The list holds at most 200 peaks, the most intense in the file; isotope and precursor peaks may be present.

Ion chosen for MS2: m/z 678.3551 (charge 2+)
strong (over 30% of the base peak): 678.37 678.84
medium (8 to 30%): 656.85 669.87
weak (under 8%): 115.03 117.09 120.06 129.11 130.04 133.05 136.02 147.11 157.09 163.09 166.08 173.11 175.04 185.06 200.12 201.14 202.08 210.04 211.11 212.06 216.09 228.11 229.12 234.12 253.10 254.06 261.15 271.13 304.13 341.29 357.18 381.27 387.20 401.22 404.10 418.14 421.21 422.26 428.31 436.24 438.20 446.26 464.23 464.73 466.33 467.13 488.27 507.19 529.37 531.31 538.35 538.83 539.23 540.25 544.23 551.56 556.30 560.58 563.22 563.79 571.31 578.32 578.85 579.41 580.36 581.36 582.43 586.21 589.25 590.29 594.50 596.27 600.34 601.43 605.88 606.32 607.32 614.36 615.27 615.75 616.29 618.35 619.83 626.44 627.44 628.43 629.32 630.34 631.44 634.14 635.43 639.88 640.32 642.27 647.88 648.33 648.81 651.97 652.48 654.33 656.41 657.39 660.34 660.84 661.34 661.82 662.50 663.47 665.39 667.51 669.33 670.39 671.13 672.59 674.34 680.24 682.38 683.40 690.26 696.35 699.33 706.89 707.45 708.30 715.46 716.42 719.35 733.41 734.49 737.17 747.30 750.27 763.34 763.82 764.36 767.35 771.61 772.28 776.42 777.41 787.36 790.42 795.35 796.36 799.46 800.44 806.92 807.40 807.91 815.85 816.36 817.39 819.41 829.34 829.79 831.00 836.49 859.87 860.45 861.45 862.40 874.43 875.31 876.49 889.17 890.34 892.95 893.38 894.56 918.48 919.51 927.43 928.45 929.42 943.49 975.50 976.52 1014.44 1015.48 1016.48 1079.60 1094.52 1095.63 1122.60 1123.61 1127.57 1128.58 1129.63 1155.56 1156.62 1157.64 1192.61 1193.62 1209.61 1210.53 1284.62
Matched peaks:
147.11,y1
234.12,y2
381.27,y3
438.20,y4
776.42,y7
1156.62,y11
578.85,y11²⁺
200.12,b1
580.36,b5
790.42,b7
918.48,b8
975.50,b9
1122.60,b10
1209.61,b11
129.11,y1-H2O
661.34,y6-H2O
563.22,b5-NH3
660.34,b6-NH3
1192.61,b11-NH3
669.33,parent-H2O²⁺
120.06,Imm-F
581.36,b5+i
777.41,y7+i
919.51,b8+i
976.52,b9+i
1123.61,b10+i
1157.64,y11+i
1210.53,b11+i
Proposed peptide: [+43.0058]-RPPGEPLQGFSK - favoured

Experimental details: The analysed material came from Homo sapiens. Proteins were proteolysed with trypsin. The peptide ions were fragmented by HCD; the mass spectrometer was Orbitrap Fusion Lumos. Fragment tolerance: 0.5 m/z.